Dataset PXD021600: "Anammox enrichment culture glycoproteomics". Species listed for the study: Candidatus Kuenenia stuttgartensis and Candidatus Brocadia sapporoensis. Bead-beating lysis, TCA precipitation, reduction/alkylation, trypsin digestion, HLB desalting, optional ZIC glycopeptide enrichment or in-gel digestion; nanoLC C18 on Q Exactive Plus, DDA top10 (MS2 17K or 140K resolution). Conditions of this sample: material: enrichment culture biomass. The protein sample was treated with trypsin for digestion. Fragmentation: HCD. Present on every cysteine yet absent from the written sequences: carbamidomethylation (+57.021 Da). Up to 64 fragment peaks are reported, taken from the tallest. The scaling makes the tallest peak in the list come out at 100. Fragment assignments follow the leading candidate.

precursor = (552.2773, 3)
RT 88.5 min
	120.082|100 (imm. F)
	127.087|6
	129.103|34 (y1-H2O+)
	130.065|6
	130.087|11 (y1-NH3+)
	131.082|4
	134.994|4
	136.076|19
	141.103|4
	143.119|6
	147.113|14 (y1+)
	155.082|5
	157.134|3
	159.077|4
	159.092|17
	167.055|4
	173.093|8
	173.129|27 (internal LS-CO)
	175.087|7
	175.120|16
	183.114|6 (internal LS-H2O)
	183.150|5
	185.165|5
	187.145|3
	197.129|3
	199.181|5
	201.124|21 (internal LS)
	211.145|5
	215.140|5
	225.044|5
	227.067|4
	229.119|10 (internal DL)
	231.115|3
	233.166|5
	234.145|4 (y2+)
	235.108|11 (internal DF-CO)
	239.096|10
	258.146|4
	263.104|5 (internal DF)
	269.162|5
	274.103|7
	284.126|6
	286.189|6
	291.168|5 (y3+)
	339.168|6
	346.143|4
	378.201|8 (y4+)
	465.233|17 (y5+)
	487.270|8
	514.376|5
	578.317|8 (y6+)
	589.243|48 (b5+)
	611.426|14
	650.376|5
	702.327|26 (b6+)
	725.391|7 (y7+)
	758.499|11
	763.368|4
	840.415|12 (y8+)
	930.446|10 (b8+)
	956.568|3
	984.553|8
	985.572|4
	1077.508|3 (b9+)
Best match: REMGDLIDFLSSGSK
Confidence in the match: confident, 99%
PTMs: none
Calculated mass: 1653.8032 Da
Error: +4.1 ppm
Matched intensity: 59%
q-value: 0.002
Observed mass: 1653.810 Da
Residues whose order the peaks leave open: R1-D5